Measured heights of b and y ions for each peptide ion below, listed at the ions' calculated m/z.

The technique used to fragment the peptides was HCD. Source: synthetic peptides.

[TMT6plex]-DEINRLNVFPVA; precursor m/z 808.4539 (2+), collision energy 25
286.18  66% y3
345.20  15% b1
433.24  22% y4
474.24  13% b2
485.78  2% b6++
542.80  8% b7++
587.32  4% b3
592.34  23% b8++
665.87  100% b9++
714.40  27% b10++
763.93  64% b11++
1142.67  5% y10
1183.66  7% b8
1271.71  4% y11
1330.73  17% b9

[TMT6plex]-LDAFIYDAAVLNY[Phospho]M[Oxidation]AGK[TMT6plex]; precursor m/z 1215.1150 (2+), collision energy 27
343.25  18% b1
376.28  29% y1
433.30  21% y2
458.28  69% b2
504.33  11% y3
529.32  27% b3
651.37  10% y4
676.39  47% b4
789.47  56% b5
894.40  11% y5
952.53  29% b6
1008.44  27% y6
1067.56  100% b7
1121.53  51% y7
1138.60  35% b8
1209.64  36% b9
1220.59  24% y8
1291.63  19% y9
1308.70  55% b10
1362.67  60% y10
1421.79  20% b11
1477.70  13% y11
1640.76  24% y12
1753.84  10% y13
1971.95  8% y15

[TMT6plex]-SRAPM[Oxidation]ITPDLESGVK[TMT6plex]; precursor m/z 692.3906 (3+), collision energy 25
376.28  31% y1
451.26  6% b6++
475.34  12% y2
501.78  69% b7++
532.37  31% y3
537.31  38% y8++
607.82  100% b9++
619.40  56% y4
664.37  25% b10++
728.89  50% b11++
748.44  31% y5
772.40  25% b12++
800.91  12% b13++
850.45  19% b14++
861.52  50% y6
1002.56  12% b7
1073.60  44% y8

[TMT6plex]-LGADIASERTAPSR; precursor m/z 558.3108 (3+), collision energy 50
175.12  36% y1
262.15  3% y2
343.25  15% b1
344.20  5% y6++
359.20  16% y3
400.28  16% b2
430.24  15% y4
471.31  18% b3
487.75  1% y9++
531.29  16% y5
544.30  7% y10++
571.82  2% b9++
586.34  100% b4
622.35  2% b10++
699.42  9% b5
770.46  4% b6

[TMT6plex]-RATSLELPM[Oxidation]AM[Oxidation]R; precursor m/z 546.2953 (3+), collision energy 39
175.12  15% y1
193.64  4% b1++
279.68  3% b3++
319.14  7% y5++
323.20  10% b4++
379.74  10% b5++
386.27  2% b1
393.19  3% y3
444.26  100% b6++
500.80  54% b7++
540.23  1% y4
549.33  11% b8++
558.36  1% b3
622.85  8% b9++
637.28  9% y5
645.39  4% b4
658.37  3% b10++
758.47  5% b5
887.51  28% b6
1000.60  8% b7

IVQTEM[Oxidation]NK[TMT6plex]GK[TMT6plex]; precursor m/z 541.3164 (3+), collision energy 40
213.16  41% b2
341.22  11% b3
376.28  25% y1
395.78  48% y3++
433.30  100% y2
452.80  93% y4++
526.32  32% y5++
590.84  23% y6++
641.37  52% y7++
705.39  32% y8++
904.60  5% y4
1189.64  12% b8

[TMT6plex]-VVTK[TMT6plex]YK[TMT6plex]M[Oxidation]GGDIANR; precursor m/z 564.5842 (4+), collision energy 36
175.12  71% y1
329.24  26% b1
360.20  6% y3
428.31  10% b2
443.81  13% b4++
469.65  23% b6+++
473.28  100% y4
518.66  6% b7+++
525.34  10% b5++
529.35  3% b3
588.31  6% y5
595.02  65% b10+++
610.01  3% y12+++
632.71  16% b11+++
643.03  10% y13+++
645.33  3% y6
656.39  13% b12+++
685.36  6% y10++
694.41  16% b13+++
702.35  16% y7

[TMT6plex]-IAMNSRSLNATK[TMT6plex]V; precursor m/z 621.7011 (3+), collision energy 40
118.09  22% y1
343.25  100% b1
414.29  89% b2
451.76  33% b6++
475.34  100% y2
495.27  11% b7++
545.33  67% b3
576.39  78% y3
608.84  22% b9++
647.43  67% y4
659.37  56% b4
659.89  11% y10++
694.88  11% b11++
725.41  22% y11++
746.41  22% b5
760.92  78% y12++
874.56  33% y6
961.59  44% y7

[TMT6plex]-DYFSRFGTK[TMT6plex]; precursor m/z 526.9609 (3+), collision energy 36
345.20  45% b1
376.28  36% y1
449.73  45% b5++
477.32  27% y2
508.26  45% b2
534.34  82% y3
536.31  9% y7++
617.84  100% y8++
655.33  55% b3
681.41  64% y4
742.36  18% b4

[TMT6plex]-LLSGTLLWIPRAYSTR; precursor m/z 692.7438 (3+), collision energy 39
175.12  54% y1
343.25  100% b1
425.73  16% y7++
456.34  18% b2
482.27  5% y8++
526.26  7% y4
543.37  6% b3
597.30  10% y5
600.39  10% b4
631.85  7% y10++
688.40  9% y11++
701.44  38% b5
738.92  5% y12++
767.43  9% y13++
810.95  30% y14++
814.52  51% b6
850.45  14% y7
857.52  13% b13++
867.49  47% y15++
901.03  6% b14++
927.61  57% b7
951.56  13% b15++

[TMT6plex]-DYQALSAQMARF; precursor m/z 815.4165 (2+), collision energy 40
322.19  9% y2
345.20  100% b1
393.22  7% y3
508.26  35% b2
524.26  5% y4
636.32  76% b3
707.36  83% b4
723.36  7% y6
732.88  7% b11++
810.39  14% y7
820.44  49% b5
907.47  26% b6
923.48  14% y8
978.51  11% b7
994.51  20% y9
1106.57  15% b8
1122.57  10% y10
1285.64  42% y11

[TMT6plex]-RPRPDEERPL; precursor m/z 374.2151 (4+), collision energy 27
193.64  11% b1++
213.81  2% b3+++
229.15  16% y2
284.51  100% b5+++
320.22  3% b3++
322.17  3% y5++
327.52  9% b6+++
368.74  3% b4++
370.53  8% b7+++
385.26  11% y3
422.57  6% b8+++
426.26  5% b5++
428.21  5% y7++
490.78  2% b6++
514.30  15% y4
554.79  18% y9++
555.30  13% b7++
643.34  32% y5
855.42  2% y7